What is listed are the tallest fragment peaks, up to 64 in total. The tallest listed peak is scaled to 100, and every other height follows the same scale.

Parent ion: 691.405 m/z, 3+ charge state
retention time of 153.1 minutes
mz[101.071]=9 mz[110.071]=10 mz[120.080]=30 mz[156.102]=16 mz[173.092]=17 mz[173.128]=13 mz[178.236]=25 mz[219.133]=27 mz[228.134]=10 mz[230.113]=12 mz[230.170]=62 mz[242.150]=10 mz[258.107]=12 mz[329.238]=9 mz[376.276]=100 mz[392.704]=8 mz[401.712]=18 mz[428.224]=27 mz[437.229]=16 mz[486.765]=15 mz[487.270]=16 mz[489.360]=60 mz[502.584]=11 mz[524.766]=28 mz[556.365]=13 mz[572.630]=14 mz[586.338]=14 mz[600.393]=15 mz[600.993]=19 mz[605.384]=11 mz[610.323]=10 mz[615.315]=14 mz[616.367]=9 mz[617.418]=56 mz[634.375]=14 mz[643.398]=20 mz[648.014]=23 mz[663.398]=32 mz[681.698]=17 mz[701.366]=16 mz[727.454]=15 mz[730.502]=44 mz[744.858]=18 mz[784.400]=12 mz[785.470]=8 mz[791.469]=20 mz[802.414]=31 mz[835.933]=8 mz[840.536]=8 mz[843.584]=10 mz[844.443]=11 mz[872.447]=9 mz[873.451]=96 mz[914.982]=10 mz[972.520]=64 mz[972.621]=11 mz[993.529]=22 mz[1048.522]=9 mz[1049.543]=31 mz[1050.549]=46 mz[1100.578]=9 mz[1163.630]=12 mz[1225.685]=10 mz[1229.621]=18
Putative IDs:
1) [TMT6plex]-EQVDTAVQELLQLK[TMT6plex] (99%)
Chemical formula: C86[13C]8H160N20[15N]2O29
Theoretical neutral mass: 2071.1931 Da
Share of listed intensity explained: 50%
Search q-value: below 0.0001
From protein: Glutamate--tRNA ligase (EPRS1, A0ABI7W2Q3)
Residues the ladder does not order: E1-Q2
Peak annotations: 376.276 -> y_1 | 489.360 -> y_2 | 617.418 -> y_3 | 730.502 -> y_4 | 843.584 -> y_5 | 972.621 -> y_6 | 487.270 -> b_2 | 586.338 -> b_3 | 701.366 -> b_4 | 802.414 -> b_5 | 873.451 -> b_6 | 972.520 -> b_7 | 1100.578 -> b_8 | 1229.621 -> b_9 | 784.400 -> b_5-H2O | 173.092 -> internal TA | 228.134 -> internal QV | 230.113 -> internal QE-CO | 242.150 -> internal LQ | 258.107 -> internal QE | 101.071 -> imm Q | 230.170 -> whole tag

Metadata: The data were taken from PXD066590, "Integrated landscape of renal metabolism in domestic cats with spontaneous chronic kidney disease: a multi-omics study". The specimen is from Felis catus. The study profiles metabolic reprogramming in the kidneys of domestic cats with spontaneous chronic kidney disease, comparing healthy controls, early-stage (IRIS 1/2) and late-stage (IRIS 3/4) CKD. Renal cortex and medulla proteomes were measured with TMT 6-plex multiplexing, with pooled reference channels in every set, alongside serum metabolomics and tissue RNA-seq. Experimental condition: material: kidney medulla. The protease here was trypsin. Instrument = Orbitrap Fusion Lumos.